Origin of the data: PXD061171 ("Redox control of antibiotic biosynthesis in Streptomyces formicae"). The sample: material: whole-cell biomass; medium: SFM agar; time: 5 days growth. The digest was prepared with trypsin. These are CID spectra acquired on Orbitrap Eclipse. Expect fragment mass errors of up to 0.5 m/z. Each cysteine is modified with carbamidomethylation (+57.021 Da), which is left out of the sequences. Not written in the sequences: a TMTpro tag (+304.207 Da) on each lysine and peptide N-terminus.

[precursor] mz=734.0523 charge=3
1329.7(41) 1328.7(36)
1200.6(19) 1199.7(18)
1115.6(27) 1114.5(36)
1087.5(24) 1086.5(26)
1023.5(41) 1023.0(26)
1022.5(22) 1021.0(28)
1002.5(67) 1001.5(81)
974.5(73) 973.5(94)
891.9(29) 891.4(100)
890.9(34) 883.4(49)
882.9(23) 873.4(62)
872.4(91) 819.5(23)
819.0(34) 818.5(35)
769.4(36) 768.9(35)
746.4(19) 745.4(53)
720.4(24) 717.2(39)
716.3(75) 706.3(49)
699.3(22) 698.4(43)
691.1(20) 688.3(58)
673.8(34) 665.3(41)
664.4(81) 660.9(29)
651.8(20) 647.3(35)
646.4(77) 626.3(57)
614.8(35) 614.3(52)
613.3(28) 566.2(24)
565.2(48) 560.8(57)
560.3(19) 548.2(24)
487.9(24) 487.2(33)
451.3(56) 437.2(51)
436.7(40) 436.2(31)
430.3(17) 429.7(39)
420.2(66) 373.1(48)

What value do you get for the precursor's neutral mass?
Computed: 2199.135 Da. Method: (m/z − 1.00728) × 3.

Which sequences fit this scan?
DPEVLDLIEHAVESSSR (secure, 99%)

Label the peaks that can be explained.
b1 420.2, y4 436.2, y8(2+) 437.2, y5-NH3 548.2, y5 565.2, y5 iso1 566.2, y11(2+) 614.3, b3 646.4, b3 iso1 647.3, y6 664.4, y6 iso1 665.3, b4 745.4, b4 iso1 746.4, b11(2+) 768.9, b12(2+) 818.5, y8 872.4, y8 iso1 873.4, b13(2+) 883.4, y16(2+) 891.4, b6 973.5, b6 iso1 974.5, y9 1001.5, b7 1086.5, y10 1114.5, y10 iso1 1115.6, b8 1199.7, b9 1328.7

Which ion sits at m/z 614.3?
For m/z 614.3, the assignment is y11(2+): the last 11 residues (LIEHAVESSSR), charge 2+.

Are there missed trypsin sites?
There are none.